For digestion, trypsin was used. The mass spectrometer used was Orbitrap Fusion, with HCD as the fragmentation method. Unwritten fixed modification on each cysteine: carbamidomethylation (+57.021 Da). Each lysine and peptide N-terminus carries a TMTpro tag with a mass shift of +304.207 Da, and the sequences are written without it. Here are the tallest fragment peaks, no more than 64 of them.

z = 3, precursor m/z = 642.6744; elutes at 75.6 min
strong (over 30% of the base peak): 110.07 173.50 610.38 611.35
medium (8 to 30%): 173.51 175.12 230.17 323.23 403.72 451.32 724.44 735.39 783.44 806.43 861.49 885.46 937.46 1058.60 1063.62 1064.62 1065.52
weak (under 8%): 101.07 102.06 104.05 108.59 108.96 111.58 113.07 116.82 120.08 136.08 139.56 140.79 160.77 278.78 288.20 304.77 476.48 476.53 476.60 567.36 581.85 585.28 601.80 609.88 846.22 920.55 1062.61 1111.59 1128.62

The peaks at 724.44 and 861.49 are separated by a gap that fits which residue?
Gap: 137.05 | Match: histidine (H) | Residue mass: 137.06

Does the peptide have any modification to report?
None.

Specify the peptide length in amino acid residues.
It contains 11 residues.

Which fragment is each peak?
451.32	y1
611.35	y2
724.44	y3
861.49	y4
735.39	b4
806.43	b5
937.46	b6
1065.52	b7
601.80	b8²⁺
101.07	Q immonium
102.06	E immonium
104.05	M immonium
110.07	H immonium

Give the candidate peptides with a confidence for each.
TAEEAMQHICK
Chance of being right: 0.99

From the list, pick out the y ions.
y1, y2, y3 and y4.

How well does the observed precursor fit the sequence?
Calculation gives m/z 642.6738, hence an error of +0.9 ppm.